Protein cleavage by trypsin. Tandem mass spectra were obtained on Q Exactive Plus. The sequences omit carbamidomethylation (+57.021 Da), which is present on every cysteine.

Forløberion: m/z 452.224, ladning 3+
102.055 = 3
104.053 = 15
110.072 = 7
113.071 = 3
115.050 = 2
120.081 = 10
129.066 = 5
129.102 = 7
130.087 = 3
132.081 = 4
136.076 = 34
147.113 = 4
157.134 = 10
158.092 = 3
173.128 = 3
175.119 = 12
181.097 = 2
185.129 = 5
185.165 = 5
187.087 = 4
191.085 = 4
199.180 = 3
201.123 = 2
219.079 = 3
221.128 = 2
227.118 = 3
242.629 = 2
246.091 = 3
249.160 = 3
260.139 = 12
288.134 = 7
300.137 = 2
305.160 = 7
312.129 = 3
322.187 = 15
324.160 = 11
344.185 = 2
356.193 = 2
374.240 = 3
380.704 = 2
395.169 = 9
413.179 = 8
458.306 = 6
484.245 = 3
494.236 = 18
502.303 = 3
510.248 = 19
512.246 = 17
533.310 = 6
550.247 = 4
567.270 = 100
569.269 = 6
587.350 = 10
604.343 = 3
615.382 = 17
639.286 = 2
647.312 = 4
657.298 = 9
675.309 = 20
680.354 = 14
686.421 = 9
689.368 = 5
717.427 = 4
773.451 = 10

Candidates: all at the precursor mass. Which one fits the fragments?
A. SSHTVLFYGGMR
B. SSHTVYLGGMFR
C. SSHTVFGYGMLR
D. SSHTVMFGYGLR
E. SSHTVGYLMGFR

Choice B, SSHTVYLGGMFR. Matched b and y ions stand at 4 for A, 10 for B, 4 for C, 4 for D and 7 for E.

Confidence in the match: 99%
Identified fragments: 567.270 is y5; 136.076 is imm. Y; 675.309 is b6; 510.248 is y4; 494.236 is b5-18; 512.246 is b5; 322.187 is y2; 104.053 is imm. M; 680.354 is y6; 175.119 is y1; 120.081 is imm. F; 657.298 is b6-18; 395.169 is b4-18; 413.179 is b4; 305.160 is y2-17; 110.072 is imm. H; 550.247 is y5-17; 647.312 is a6; 312.129 is b3; 227.118 is y3^2+; 173.128 is int TV-28; 158.092 is y1-17; 246.091 is int GGM; 115.050 is int GG; 201.123 is int TV